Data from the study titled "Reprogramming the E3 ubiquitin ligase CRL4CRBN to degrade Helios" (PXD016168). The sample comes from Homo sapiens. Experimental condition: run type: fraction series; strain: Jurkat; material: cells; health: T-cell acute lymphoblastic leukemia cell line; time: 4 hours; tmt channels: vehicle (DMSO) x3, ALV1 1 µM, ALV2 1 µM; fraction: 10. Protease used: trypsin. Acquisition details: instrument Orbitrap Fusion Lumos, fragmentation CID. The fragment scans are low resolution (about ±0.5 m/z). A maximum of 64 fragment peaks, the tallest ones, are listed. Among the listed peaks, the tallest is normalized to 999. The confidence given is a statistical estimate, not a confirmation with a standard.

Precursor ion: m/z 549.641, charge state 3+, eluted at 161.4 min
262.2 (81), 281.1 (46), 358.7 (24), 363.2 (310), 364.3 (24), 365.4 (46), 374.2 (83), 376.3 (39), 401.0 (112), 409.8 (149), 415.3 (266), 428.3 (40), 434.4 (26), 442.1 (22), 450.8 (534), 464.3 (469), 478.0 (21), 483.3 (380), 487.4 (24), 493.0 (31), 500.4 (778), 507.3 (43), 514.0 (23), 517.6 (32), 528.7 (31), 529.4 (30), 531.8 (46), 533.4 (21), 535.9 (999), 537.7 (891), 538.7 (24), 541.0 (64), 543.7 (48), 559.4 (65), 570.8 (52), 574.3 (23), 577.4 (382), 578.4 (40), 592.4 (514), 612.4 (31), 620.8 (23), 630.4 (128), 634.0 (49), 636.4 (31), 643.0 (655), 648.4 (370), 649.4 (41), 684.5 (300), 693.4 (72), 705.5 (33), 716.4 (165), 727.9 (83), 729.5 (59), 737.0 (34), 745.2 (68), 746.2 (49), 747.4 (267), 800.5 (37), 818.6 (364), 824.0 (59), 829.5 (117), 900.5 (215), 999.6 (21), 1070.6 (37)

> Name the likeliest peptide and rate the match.
[+229.1629]-AWDNIAVALTTSR (99%)

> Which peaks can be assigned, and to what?
y2 = 262.2; y3 = 363.2; y3 13C = 364.3; y7^2 = 374.2; y8-18^2 = 401.0; y8^2 = 409.8; b5^2 = 415.3; b6^2 = 450.8; y4 = 464.3; b2 = 487.4; b7^2 = 500.4; b8^2 = 535.9; y5-18 = 559.4; a3 = 574.3; y5 = 577.4; y5 13C = 578.4; b9^2 = 592.4; y6-18 = 630.4; b10^2 = 643.0; y6 = 648.4; y6 13C = 649.4; b11-18^2 = 684.5; b11^2 = 693.4; b4 = 716.4; b12-18^2 = 727.9; b12^2 = 737.0; y7 = 747.4; y8-18 = 800.5; y8 = 818.6; b5 = 829.5; b6 = 900.5; b7 = 999.6; b8 = 1070.6